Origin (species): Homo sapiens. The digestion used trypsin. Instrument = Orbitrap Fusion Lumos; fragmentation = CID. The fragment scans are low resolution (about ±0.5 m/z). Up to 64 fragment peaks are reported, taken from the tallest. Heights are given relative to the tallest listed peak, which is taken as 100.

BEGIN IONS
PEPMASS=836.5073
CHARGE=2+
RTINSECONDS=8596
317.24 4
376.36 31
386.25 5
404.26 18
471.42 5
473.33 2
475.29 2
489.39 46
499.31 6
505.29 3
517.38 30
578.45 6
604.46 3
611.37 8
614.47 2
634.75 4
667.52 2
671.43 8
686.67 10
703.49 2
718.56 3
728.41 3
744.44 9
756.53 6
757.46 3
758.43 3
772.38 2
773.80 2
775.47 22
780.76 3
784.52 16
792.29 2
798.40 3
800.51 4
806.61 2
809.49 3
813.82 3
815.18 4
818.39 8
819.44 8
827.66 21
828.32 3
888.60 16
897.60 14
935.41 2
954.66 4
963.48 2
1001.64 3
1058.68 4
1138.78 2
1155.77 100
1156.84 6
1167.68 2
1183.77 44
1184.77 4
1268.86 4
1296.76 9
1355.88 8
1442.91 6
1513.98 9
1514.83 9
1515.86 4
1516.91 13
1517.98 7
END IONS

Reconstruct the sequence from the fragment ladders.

For the precursor at m/z 836.5073 in charge state 2+, the neutral mass is 1671.000 Da.

y series from the C-terminal end, starting value H2O + H+ (19.018):
y1 376.36: +357.34 = K(+229.16)
y3 604.46: +228.10 = possibly D + L/I, or E + V, or M + P, or N + N (order not shown)
y4 718.56: +114.10 = N
y5 775.47: +56.91 = G
y6 888.60: +113.13 = L/I
y7 1001.64: +113.04 = L/I
y8 1058.68: +57.04 = G
y9 1155.77: +97.09 = P
y10 1268.86: +113.09 = L/I
y11 1355.88: +87.02 = S
Last y ion to whole peptide (MH+): 316.13 = S with the terminal +229.16

Take a proton (1.007) as the start and read the b series from the N-terminus:
b1 317.24: +316.23 = S with the terminal +229.16
b2 404.26: +87.02 = S
b3 517.38: +113.12 = L/I
b4 614.47: +97.09 = P
b5 671.43: +56.96 = G
b6 784.52: +113.09 = L/I
b7 897.60: +113.08 = L/I
b8 954.66: +57.06 = G
b10 1183.77: +229.11 = possibly D + N, or Q + T (order not shown)
b11 1296.76: +112.99 = L/I
Remaining mass between the last b ion and MH+ - H2O: 357.24 = K(+229.16)

Between the cleavages of b 1183.77 and y 604.46, by the precursor mass: 115.22 = D

Sequence matched: [TMT6plex]-SSLPGLIGNDIK[TMT6plex] (theoretical mass 1670.997 Da). The masses do not tell L from I, so that choice is not read from the ladders.

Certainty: 0.99
Peaks accounted for: 376.36 = y1, 604.46 = y3, 718.56 = y4, 775.47 = y5, 888.60 = y6, 1001.64 = y7, 1058.68 = y8, 1155.77 = y9, 578.45 = y9(2+), 1268.86 = y10, 1355.88 = y11, 317.24 = b1, 404.26 = b2, 517.38 = b3, 614.47 = b4, 671.43 = b5, 784.52 = b6, 897.60 = b7, 954.66 = b8, 1183.77 = b10, 1296.76 = b11, 471.42 = y2-H2O, 1138.78 = y9-NH3, 386.25 = b2-H2O, 499.31 = b3-H2O, 756.53 = a6, 489.39 = y2 or a3, 827.66 = precursor-H2O(2+), 1156.84 = y9 iso1, 1184.77 = b10 iso1